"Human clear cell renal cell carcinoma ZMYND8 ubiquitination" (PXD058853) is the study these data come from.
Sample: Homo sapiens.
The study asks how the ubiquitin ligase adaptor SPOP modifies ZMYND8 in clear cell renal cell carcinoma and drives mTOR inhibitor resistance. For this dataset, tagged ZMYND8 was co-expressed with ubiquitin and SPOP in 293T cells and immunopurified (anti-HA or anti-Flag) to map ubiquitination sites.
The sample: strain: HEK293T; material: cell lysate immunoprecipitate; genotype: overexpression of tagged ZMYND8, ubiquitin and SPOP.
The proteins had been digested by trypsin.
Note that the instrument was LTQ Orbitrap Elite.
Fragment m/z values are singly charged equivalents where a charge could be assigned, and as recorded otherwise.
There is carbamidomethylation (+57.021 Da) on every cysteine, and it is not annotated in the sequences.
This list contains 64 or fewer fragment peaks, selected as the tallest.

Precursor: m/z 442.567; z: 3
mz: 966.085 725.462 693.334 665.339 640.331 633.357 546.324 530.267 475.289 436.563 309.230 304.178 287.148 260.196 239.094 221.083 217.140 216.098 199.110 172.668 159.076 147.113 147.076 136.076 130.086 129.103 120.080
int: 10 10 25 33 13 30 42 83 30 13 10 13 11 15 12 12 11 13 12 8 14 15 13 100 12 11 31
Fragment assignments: y1 +K at 147.113, y2 +L at 260.196, y4 +SQ at 475.289, y5 +A at 546.324, y6 +S at 633.357, b2 +FR at 304.178, b4 +PE at 530.267, b5 +Y at 693.334, y1-H2O at 129.103, y1-NH3 at 130.086, b2-NH3 at 287.148, a5 at 665.339, parent-H2O³⁺ at 436.563, internal-SA at 159.076, internal-SQ at 216.098, immonium F at 120.080, immonium Y at 136.076
Candidate peptides:
1. FRPEYSASQLK	0.99
Mods: none; Chemical formula: C60H92N16O18; Theoretical neutral mass: 1324.6776 Da; Matched intensity: 82%; Bond coverage: 7 of 10; Neutral mass: 1324.679 Da; Termini: one end was not made by the enzyme